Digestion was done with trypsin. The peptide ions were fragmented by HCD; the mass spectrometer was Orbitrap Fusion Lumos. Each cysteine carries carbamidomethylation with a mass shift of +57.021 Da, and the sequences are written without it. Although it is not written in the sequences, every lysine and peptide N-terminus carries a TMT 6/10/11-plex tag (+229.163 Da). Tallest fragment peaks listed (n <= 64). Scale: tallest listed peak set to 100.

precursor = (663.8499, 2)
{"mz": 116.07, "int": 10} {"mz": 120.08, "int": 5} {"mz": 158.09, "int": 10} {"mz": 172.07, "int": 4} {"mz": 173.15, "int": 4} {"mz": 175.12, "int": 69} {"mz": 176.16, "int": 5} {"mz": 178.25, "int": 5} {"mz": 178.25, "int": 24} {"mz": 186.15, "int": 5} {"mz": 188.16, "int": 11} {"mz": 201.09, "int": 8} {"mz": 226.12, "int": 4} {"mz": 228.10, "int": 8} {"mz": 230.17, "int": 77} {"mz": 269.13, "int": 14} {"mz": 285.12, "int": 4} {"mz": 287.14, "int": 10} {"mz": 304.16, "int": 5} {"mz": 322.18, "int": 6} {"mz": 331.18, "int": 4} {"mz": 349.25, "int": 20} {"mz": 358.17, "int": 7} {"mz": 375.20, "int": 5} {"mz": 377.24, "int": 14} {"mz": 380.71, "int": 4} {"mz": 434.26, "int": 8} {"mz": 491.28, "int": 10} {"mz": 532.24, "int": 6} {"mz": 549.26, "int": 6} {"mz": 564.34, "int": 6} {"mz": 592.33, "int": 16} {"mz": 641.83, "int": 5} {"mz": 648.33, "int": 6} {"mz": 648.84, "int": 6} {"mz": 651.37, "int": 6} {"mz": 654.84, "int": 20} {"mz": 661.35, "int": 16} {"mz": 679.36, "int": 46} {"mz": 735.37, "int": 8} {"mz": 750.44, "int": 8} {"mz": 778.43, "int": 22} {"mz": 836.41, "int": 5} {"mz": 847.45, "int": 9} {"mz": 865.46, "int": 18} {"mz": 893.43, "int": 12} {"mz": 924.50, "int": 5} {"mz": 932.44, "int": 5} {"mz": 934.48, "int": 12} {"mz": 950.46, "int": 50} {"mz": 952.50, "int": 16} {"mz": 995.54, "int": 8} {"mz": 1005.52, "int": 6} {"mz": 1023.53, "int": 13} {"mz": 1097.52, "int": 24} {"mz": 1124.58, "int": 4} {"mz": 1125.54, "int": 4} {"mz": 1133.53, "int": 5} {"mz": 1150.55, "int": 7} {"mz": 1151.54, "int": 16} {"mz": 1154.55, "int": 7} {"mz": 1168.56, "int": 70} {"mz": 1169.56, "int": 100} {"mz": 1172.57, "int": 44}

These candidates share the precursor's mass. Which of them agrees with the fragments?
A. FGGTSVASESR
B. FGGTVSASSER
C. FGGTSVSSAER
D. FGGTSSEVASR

FGGTSVSSAER, candidate C. Matches among the b and y ions: 13 for A, 13 for B, 18 for C and 11 for D.

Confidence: 0.99
Interpreted peaks:
ion	m/z
y1	175.12
y2	304.16
y3	375.20
y5	549.26
y6	648.33
y7	735.37
y8	836.41
y9	893.43
y10	950.46
b1	377.24
b2	434.26
b3	491.28
b4	592.33
b5	679.36
b6	778.43
b7	865.46
b8	952.50
b9	1023.53
y1-17	158.09
y2-17	287.14
y3-17	358.17
y5-17	532.24
y10-18	932.44
b5-18	661.35
b7-18	847.45
b8-18	934.48
b9-18	1005.52
a1	349.25
a4	564.34
a5	651.37
a6	750.44
a8	924.50
a9	995.54
prec-18^2	654.84
internal-AE	201.09
immonium F	120.08
whole tag	230.17